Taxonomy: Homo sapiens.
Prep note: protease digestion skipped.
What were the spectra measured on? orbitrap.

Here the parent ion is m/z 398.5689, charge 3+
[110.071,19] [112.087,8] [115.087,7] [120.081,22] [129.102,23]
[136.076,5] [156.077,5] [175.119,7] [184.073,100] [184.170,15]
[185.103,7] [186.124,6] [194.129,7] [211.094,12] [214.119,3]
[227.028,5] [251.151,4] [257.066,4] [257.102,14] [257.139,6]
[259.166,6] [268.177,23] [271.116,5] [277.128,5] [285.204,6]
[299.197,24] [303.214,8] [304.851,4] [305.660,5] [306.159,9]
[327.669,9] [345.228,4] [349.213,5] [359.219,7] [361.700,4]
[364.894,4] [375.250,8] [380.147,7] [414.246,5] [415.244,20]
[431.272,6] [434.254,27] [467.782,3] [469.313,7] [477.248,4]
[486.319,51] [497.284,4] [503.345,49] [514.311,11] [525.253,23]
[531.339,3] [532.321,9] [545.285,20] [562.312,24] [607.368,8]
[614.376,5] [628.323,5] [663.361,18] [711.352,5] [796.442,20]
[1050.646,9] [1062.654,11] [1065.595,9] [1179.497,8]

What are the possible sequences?
KRFVTQKRM
Confidence in the match: near certain

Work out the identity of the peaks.
a4: 503.345
y3: 434.254
y4: 562.312
b2-NH3: 268.177
F immonium: 120.081
b3-NH3: 415.244
y4-NH3: 545.285
y5: 663.361
b4-NH3: 514.311
y8: 1065.595
y2: 306.159
R-NH3 immonium: 112.087
b2: 285.204
b5-H2O: 614.376
b4: 531.339